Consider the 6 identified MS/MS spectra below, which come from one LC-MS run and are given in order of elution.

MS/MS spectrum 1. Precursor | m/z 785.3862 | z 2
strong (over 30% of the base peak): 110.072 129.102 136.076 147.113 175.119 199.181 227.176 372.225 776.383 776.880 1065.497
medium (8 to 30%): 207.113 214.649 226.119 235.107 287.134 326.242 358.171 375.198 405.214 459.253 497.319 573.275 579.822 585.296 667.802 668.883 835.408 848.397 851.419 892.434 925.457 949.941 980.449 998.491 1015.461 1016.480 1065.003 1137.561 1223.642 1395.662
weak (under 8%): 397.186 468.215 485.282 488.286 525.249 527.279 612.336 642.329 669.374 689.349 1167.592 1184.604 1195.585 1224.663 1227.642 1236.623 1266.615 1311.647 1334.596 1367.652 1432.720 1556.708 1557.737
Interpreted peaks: y1 +R (175.119), y3 +AE (375.198), y4 +L (488.286), y7 +ESF (851.419), y8 +F (998.491), b7 (848.397), b8 2+ +S (468.215), b10 +FL (1195.585), b11 +A (1266.615), b12 +E (1395.662), y2-NH3 (287.134), y3-NH3 (358.171), y9-NH3 (1137.561), precursor-H2O 2+ (776.383), precursor-NH3 2+ (776.880)
Proposed sequence: ETGQRFESFLAER
ID confidence: 0.99
Competing matches: none found
Formula: C68H104N20O23
Calculated monoisotopic mass: 1568.7583 Da

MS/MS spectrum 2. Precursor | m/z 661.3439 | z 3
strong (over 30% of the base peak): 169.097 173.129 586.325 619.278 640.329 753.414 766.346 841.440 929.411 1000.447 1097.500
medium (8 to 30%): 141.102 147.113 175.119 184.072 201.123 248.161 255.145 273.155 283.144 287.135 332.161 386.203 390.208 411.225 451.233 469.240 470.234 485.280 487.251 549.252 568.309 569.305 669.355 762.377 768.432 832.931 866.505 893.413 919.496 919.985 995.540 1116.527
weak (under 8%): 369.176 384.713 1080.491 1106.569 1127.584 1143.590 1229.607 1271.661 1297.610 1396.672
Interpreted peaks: y1 +K (147.113), y2 +T (248.161), y3 +Y (411.225), y5 +TQ (640.329), y6 +L (753.414), y7 +L (866.505), y8 +E (995.540), y11 2+ +DVQ (669.355), y14 2+ +STR (841.440), y16 2+ +GV (919.496), b11 (1116.527), b12 +L (1229.607), y9-NH3 (1106.569), y14-NH3 2+ (832.931), b3-H2O (184.072), b4-H2O (283.144)
Proposed sequence: GSGVSTRDVQELLTQYTK
ID confidence: 0.99
Competing matches: none found
Formula: C84H140N24O31
Calculated monoisotopic mass: 1981.0116 Da
Probably mixed in: TVTNAVVTVPAYFNDSQR (3+), giving y1 (175.119), b2 (201.123), y3 (390.208), b5 (487.251), y5 (619.278), y6 (766.346), y7 (929.411), y8 (1000.447), y9 (1097.500), y11 (1297.610)

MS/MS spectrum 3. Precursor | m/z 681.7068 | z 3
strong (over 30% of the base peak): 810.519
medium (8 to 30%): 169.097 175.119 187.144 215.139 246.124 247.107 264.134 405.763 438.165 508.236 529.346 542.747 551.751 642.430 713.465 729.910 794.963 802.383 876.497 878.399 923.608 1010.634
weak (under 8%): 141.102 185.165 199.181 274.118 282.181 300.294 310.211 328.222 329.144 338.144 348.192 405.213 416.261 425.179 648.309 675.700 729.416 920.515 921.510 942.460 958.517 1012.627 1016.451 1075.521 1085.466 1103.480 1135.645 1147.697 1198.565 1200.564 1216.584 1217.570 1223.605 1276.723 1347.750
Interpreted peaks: y1 +R (175.119), y3 +QI (416.261), y4 +I (529.346), y5 +L (642.430), y6 +A (713.465), y7 +P (810.519), y7 2+ (405.763), y8 +L (923.608), y9 +S (1010.634), y10 +H (1147.697), y14 2+ (794.963), y15 2+ +Y (876.497), y13-H2O 2+ (729.416), y13-NH3 2+ (729.910), b2-H2O (274.118), b3-NH3 (438.165), b7-H2O (878.399), b8-NH3 (1016.451), b8-H2O 2+ (508.236), b9-NH3 (1103.480), b9-H2O 2+ (551.751), a2 (264.134), precursor-H2O 3+ (675.700), int PA-CO (141.102), int PA (169.097), int LPA (282.181), int QAE (329.144), int AEH (338.144), int YLQ (405.213), int AEHS (425.179)
Proposed sequence: QYYLQAEHSLPALIQIR
ID confidence: 0.99
Competing matches: none found
Formula: C94H147N25O26
Calculated monoisotopic mass: 2042.0949 Da

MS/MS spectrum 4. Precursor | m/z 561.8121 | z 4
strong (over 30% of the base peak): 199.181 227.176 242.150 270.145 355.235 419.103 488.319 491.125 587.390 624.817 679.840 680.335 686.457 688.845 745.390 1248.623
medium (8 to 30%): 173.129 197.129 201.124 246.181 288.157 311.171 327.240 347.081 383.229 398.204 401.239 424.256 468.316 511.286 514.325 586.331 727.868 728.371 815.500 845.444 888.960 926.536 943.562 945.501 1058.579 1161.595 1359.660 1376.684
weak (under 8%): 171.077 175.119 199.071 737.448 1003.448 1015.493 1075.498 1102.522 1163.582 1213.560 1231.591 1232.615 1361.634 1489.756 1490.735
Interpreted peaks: y2 +VK (246.181), y4 +NK (488.319), y5 +V (587.390), y6 +V (686.457), y7 +E (815.500), y8 +Q (943.562), y9 +D (1058.579), y10 +C (1161.595), y11 +S (1248.623), y11 2+ (624.817), y12 +Q (1376.684), y12 2+ (688.845), y13 +L (1489.756), y13 2+ (745.390), y15 2+ +SL (845.444), y16 2+ +S (888.960), y17 2+ +L (945.501), b3 +GAI (242.150), b4 +I (355.235), b5 +L (468.316), y8-NH3 (926.536), y11-NH3 (1231.591), y12-NH3 (1359.660), y12-H2O 2+ (679.840), y12-NH3 2+ (680.335), b8-H2O (737.448), a4 (327.240), int LS-CO (173.129), int II-CO (199.181), int LS (201.124), int II (227.176), int LSS-H2O (270.145), int LSS (288.157), int ILSS (401.239)
Proposed sequence: GAIILSSLLQSCDQEVVNKVK
ID confidence: 0.99
Competing matches: none found
Formula: C97H170N26O32S
Calculated monoisotopic mass: 2243.2195 Da

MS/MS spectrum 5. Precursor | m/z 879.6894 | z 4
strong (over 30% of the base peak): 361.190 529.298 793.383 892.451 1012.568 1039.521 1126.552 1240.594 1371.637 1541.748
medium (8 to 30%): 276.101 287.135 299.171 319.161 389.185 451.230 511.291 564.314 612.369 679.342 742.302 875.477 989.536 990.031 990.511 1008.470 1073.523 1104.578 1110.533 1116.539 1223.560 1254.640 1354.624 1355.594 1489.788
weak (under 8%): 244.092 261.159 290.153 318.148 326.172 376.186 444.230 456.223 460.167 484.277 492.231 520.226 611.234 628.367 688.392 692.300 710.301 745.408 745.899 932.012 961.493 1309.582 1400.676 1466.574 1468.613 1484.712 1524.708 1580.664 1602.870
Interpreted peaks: y3 +DGK (319.161), y5 +PL (529.298), y6 +V (628.367), y10 (1012.568), y14 (1489.788), y14 2+ (745.408), y15 +I (1602.870), y16 2+ +F (875.477), y17 2+ +L (932.012), y18 2+ +D (989.536), y22 2+ (1254.640), b3 +AVQ (299.171), b10 (1008.470), b12 +WD (1309.582), y5-H2O (511.291), int PLD (326.172), int DLF (376.186), int DTQD (460.167), int PSSLV (484.277), y18 2+ M+1 (990.031)
Proposed sequence: AVQADDAHTVWDTQDLFIDYAKPSSLVPLDGK
ID confidence: 0.90
Competing matches: none found
Formula: C158H239N39O52
Calculated monoisotopic mass: 3514.7256 Da

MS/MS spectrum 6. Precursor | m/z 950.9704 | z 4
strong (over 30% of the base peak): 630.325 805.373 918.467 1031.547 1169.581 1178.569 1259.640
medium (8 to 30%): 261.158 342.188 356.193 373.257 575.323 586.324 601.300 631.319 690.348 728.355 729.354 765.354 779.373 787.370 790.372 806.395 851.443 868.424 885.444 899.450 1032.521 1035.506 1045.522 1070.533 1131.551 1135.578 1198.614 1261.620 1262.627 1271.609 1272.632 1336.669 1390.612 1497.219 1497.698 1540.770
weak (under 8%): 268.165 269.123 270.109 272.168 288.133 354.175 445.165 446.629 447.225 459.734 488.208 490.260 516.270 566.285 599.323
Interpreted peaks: y5 (575.323), y6 +D (690.348), y7 +D (805.373), y8 +L (918.467), y8 2+ (459.734), y9 +I (1031.547), y9 2+ (516.270), y11 +PM (1259.640), y11 2+ (630.325), b12 (1390.612), b19 2+ (1070.533), b21 2+ +ES (1178.569), b22 2+ +W (1271.609), y7-H2O (787.370), b21-H2O 2+ (1169.581), int NAR (342.188), int PDFQI (601.300)
Proposed sequence: HAPDFQITYCVDPLRQAIAESWPMILDDSNARK
ID confidence: 0.90
Competing matches: none found
Formula: C168H258N46O51S2
Calculated monoisotopic mass: 3799.8451 Da

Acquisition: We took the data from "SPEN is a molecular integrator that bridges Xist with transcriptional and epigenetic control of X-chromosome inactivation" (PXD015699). The material is from Mus musculus. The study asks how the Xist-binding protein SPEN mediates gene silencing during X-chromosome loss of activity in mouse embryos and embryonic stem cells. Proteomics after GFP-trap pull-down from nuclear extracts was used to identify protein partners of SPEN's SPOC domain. Conditions of this sample: material: nuclear extract; extract: GFP-trap immunoprecipitate. The sample was digested using trypsin. Mass spectrometer Q Exactive HF-X, fragmentation HCD.